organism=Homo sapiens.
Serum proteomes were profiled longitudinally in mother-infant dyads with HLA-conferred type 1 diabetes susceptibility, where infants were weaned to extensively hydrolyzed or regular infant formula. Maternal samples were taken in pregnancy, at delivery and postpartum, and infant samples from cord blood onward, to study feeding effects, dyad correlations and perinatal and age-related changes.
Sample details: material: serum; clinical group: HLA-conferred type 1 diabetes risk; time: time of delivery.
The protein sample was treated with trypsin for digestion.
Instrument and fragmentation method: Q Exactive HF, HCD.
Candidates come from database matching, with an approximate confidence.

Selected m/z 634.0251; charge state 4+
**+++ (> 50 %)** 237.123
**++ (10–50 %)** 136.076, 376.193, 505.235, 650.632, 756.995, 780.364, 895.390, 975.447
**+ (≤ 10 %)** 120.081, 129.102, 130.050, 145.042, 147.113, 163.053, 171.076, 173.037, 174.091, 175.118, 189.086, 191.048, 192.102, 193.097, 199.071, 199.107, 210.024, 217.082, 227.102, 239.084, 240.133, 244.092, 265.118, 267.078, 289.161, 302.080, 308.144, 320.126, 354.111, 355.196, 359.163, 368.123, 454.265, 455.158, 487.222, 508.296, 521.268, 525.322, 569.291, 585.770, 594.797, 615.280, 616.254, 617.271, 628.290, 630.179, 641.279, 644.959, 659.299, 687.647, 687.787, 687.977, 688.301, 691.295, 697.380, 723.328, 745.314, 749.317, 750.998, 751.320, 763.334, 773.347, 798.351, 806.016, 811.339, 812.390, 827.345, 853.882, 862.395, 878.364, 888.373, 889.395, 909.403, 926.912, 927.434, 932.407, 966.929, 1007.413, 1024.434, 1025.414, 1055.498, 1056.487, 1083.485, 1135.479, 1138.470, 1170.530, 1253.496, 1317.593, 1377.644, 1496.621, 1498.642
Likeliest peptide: TYCSEPEKVDKDNEDFQESNR - very high
Modified residues: none; Formula: C104H157N29O43S; Precursor mass error: +0.1 ppm; Explained intensity: 73%; Backbone bonds with an ion: 19 of 20; Taxon: Homo sapiens; Stretches of unproven order: F16-Q17
Ions assigned:
237.123 a2
136.076 imm Y
505.235 y4
780.364 y6
975.447 y16²⁺
756.995 y19³⁺
895.390 y7
376.193 y3
650.632 y16³⁺
265.118 b2
227.102 EP internal
120.081 imm F
355.196 PEK internal
175.118 y1
966.929 y16-NH3²⁺
862.395 y14²⁺
199.107 EP-CO internal
267.078 YC internal
173.037 CS-H2O internal
191.048 CS internal
1253.496 y10
1024.434 y8
1138.470 y9
239.084 YC-CO internal
199.071 SE-H2O internal
811.339 y20³⁺
615.280 y5-H2O
798.351 y13²⁺
189.086 SE-CO internal
217.082 SE internal
878.364 y7-NH3
926.912 y15²⁺
308.144 y5-H2O²⁺
569.291 PEKVD internal
691.295 y11²⁺
454.265 PEKV internal
163.053 CS-CO internal
1496.621 y12
487.222 y4-H2O
853.882 y14-NH3²⁺
289.161 y2
763.334 y6-NH3
368.123 b3
359.163 y3-NH3
244.092 NE internal
354.111 YCS internal
1007.413 y8-NH3
1083.485 y18²⁺
455.158 b4